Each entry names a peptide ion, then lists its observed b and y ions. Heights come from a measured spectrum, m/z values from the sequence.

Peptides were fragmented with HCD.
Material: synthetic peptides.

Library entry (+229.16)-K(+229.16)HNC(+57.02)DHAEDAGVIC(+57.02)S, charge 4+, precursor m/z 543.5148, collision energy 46
106.050 9 y1
266.081 19 y2
294.218 2 b1²⁺
362.747 5 b2²⁺
371.867 8 b5³⁺
417.554 30 b6³⁺
419.769 6 b3²⁺
441.233 11 b7³⁺
484.247 10 b8³⁺
499.784 7 b4²⁺
522.589 34 b9³⁺
546.268 3 b10³⁺
557.297 100 b5²⁺
565.275 3 b11³⁺
587.428 6 b1
625.827 28 b6²⁺
661.345 8 b7²⁺
724.487 1 b2
725.867 4 b8²⁺
783.380 16 b9²⁺
818.899 2 b10²⁺
838.530 2 b3
847.409 3 b11²⁺
1113.588 4 b5

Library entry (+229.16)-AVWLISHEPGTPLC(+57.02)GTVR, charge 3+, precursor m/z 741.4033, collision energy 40
175.119 22 y1
274.187 3 y2
301.207 25 b1
375.235 1 y3
400.276 51 b2
401.716 3 y7²⁺
432.257 7 y4
518.811 3 b7²⁺
583.332 4 b8²⁺
586.355 84 b3
592.287 10 y5
699.439 100 b4
705.371 5 y6
802.424 30 y7
812.523 39 b5
899.555 38 b6
903.472 4 y8
960.493 9 y9
961.501 4 y17²⁺
1057.546 85 y10
1186.589 7 y11
1410.679 3 y13

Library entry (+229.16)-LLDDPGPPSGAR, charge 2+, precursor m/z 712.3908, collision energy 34
175.119 8 y1
303.178 1 y3
343.254 13 b1
456.338 5 b2
487.262 1 y5
571.365 15 b3
584.315 4 y6
641.337 2 y7
686.392 38 b4
738.389 100 y8
783.445 1 b5
840.466 9 b6
853.416 2 y9
1081.527 2 y11

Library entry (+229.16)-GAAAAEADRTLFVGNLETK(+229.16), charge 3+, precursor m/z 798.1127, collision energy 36
376.276 43 y1
429.266 29 b3
477.323 43 y2
500.303 29 b4
521.778 29 b9²⁺
571.340 29 b5
606.366 29 y3
700.383 43 b6
719.450 29 y4
753.946 100 y11²⁺
837.444 29 b15²⁺
846.978 43 y13²⁺
886.447 43 b8
890.514 57 y6
893.986 29 b16²⁺
958.507 29 b17²⁺
982.536 29 y16²⁺
1018.055 57 y17²⁺

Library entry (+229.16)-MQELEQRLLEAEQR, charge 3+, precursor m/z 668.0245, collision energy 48
175.119 83 y1
303.178 100 y2
361.211 54 b1
432.220 6 y3
489.269 53 b2
503.257 36 y4
571.817 7 y9²⁺
572.803 17 b7²⁺
618.312 89 b3
629.345 5 b8²⁺
632.300 17 y5
685.887 5 b9²⁺
692.881 3 y11²⁺
731.396 28 b4
745.384 20 y6
750.408 11 b10²⁺
785.927 2 b11²⁺
858.468 19 y7
860.439 23 b5
988.497 6 b6